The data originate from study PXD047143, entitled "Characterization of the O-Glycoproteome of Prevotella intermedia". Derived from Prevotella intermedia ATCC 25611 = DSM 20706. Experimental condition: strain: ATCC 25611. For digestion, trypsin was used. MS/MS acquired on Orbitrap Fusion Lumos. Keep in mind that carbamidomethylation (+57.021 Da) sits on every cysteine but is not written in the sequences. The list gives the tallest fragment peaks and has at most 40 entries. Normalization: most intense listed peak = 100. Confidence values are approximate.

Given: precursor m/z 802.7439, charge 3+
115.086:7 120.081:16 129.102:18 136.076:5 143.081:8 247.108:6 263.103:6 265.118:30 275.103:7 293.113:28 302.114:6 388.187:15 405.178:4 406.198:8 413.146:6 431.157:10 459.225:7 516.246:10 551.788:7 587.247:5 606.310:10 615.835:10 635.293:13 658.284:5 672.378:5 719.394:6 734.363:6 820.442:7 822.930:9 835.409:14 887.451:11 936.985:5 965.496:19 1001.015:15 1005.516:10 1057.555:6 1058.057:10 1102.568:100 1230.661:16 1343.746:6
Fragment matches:
635.293 → y6
734.363 → y7
835.409 → y8
1005.516 → y10
1102.568 → y11
551.788 → y11++
1230.661 → y12
615.835 → y12++
1343.746 → y13
672.378 → y13++
822.930 → y15++
887.451 → y16++
936.985 → y17++
965.496 → y18++
1001.015 → y19++
1057.555 → y20++
293.113 → b2
406.198 → b3
275.103 → b2-H2O
388.187 → b3-H2O
459.225 → b4-H2O
516.246 → b5-H2O
265.118 → a2
302.114 → int. WD
413.146 → int. EWD-H2O
431.157 → int. EWD
136.076 → imm. Y
1058.057 → y20++ isotope
Candidate peptides:
1. EYLAGVEWDIKPGITVSMGGQR, probability 99%
Formula: C107H168N28O33S; Error: +2.1 ppm; Intensity explained: 80%; Bonds covered: 13 of 21; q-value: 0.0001; Neutral mass: 2405.210 Da; Order not shown by the fragments: E1-Y2, W8-D9, G13-I14, S17-R22